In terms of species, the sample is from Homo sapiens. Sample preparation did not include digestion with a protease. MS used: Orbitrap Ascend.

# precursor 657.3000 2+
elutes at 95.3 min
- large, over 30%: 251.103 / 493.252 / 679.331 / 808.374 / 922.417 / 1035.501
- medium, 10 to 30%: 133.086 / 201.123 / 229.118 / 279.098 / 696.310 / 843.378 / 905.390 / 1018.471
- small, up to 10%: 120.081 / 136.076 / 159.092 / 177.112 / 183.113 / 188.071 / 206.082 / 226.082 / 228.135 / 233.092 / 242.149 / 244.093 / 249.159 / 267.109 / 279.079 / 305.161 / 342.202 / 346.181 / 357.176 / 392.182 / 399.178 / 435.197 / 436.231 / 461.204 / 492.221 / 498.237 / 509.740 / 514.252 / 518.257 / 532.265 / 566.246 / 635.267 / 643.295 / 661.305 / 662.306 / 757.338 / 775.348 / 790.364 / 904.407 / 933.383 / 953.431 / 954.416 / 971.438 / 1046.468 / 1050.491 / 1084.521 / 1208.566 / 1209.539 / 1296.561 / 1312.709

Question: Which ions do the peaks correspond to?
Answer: 436.23 (y3), 493.25 (y4), 679.33 (y5), 808.37 (y6), 922.42 (y7), 1035.50 (y8), 518.26 (y8++), 279.10 (b2), 392.18 (b3), 635.27 (b5), 305.16 (y2-NH3), 662.31 (y5-NH3), 790.36 (y6-H2O), 904.41 (y7-H2O), 905.39 (y7-NH3), 1018.47 (y8-NH3), 509.74 (y8-NH3++), 566.25 (b9-NH3++), 251.10 (a2), 226.08 (internal-NE-H2O), 228.14 (internal-LN), 244.09 (internal-NE), 357.18 (internal-LNE), 514.25 (internal-WGNR), 120.08 (imm. F), 136.08 (imm. Y), 159.09 (imm. W)

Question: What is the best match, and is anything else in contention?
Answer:
* DYLNEWGNRF, 0.99

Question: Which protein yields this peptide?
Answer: Cadherin-1 (CDH1, P12830), residues 860 to 869.

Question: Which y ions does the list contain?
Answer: y3, y4, y5, y6, y7 and y8.

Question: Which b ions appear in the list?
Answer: b2, b3 and b5.

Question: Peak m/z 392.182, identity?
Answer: m/z 392.182, ion b3, the first 3 residues (DYL), charge 1+.